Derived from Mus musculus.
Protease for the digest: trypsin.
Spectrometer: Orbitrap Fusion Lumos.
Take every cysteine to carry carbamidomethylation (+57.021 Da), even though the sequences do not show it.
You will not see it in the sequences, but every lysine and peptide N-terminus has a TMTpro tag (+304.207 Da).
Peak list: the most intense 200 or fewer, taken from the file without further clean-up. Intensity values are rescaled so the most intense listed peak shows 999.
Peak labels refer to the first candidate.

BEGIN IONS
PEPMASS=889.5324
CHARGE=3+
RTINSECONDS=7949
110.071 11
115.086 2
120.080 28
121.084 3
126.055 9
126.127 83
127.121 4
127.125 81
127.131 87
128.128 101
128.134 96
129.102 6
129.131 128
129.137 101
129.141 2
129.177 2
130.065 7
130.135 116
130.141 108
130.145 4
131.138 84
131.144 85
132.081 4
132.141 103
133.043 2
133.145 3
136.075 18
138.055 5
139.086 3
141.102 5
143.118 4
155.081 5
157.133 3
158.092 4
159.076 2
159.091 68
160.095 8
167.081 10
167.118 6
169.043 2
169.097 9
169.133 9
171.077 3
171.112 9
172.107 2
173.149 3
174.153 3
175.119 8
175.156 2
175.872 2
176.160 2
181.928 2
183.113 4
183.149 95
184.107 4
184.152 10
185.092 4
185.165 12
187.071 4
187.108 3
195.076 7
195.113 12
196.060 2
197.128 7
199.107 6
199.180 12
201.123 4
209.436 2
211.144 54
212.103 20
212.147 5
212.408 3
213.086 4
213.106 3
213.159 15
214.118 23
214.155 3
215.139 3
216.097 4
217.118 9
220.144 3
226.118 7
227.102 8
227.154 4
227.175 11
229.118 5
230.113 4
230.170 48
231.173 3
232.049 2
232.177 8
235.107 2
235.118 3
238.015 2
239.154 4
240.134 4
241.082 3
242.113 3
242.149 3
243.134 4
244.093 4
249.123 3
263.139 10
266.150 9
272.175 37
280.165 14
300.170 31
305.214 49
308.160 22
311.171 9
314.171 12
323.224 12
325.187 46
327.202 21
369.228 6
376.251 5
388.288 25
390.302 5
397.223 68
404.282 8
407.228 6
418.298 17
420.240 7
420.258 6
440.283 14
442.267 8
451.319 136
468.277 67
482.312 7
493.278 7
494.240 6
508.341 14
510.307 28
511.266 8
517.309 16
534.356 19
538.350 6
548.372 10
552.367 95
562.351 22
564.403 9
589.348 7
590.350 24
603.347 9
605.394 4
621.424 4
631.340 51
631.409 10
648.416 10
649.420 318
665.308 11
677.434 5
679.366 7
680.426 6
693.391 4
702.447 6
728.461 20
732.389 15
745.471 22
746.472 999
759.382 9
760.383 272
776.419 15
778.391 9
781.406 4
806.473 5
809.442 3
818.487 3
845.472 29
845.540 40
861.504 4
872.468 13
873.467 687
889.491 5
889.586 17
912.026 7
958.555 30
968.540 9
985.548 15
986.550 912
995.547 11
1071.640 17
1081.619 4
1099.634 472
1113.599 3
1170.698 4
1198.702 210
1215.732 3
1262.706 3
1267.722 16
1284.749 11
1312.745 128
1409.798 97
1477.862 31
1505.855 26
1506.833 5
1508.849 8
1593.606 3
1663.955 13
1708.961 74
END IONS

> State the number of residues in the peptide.
Peptide length = 17 residues.

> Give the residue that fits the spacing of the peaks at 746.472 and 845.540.
The gap amounts to 99.068; the matching residue is valine (V) at residue mass 99.068.

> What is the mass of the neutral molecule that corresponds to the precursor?
(m/z − 1.00728) × 3 = 2665.575 Da.

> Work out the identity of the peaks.
- y1, 451.32
- y2, 552.37
- y3, 649.42
- y4, 746.47
- y5, 845.54
- b1, 468.28
- b2, 631.34
- b3, 760.38
- b4, 873.47
- b5, 986.55
- b6, 1099.63
- b7, 1198.70
- b8, 1312.75
- b9, 1409.80
- b11, 1708.96
- y2-H2O, 534.36
- y3-H2O, 631.41
- y4-H2O, 728.46
- b5-H2O, 968.54
- b6-H2O, 1081.62
- b10-NH3, 1505.86
- a1, 440.28
- a2, 603.35
- a3, 732.39
- a4, 845.47
- a5, 958.56
- a6, 1071.64
- a8, 1284.75
- internal-PP-CO, 167.12
- internal-VP-CO, 169.13
- internal-PT-CO, 171.11
- internal-PI-CO, 183.15
- internal-NP-CO, 184.11
- internal-IV-CO, 185.17
- internal-PP, 195.11
- internal-VP, 197.13
- internal-PT, 199.11
- internal-LL-CO, 199.18
- internal-PI, 211.14
- internal-NP, 212.10
- internal-IV, 213.16
- internal-VN, 214.12
- internal-EL-CO, 215.14
- internal-LL, 227.18
- internal-EL, 243.13
- internal-IW-CO, 272.18
- internal-IW, 300.17
- internal-VNP, 311.17
- internal-NPI, 325.19
- internal-IVN, 327.20
- internal-PIW, 397.22
- internal-PIWL, 510.31
- internal-NPIW, 511.27
- immonium Y, 136.08
- immonium W, 159.09
- tag ion, 305.21
- tag reporter, 126.13
- tag reporter, 127.12
- tag reporter, 127.13
- tag reporter, 127.13
- tag reporter, 128.13
- tag reporter, 128.13
- tag reporter, 129.13
- tag reporter, 129.14
- tag reporter, 129.14
- tag reporter, 130.14
- tag reporter, 130.14
- tag reporter, 130.15
- tag reporter, 131.14
- tag reporter, 131.14
- tag reporter, 132.14
- tag reporter, 133.15
- immonium W isotope, 160.10
- internal-PI-CO isotope, 184.15
- internal-PI isotope, 212.15

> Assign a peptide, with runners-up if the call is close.
* YYELLIVNPIWLVPPTK, 99%

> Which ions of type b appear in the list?
b1, b2, b3, b4, b5, b6, b7, b8, b9 and b11.

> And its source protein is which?
Chloride channel CLIC-like protein 1 (Clcc1, Q99LI2), residues 282 to 298.

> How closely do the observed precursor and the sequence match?
Calculation gives m/z 889.5321, hence an error of +0.4 ppm.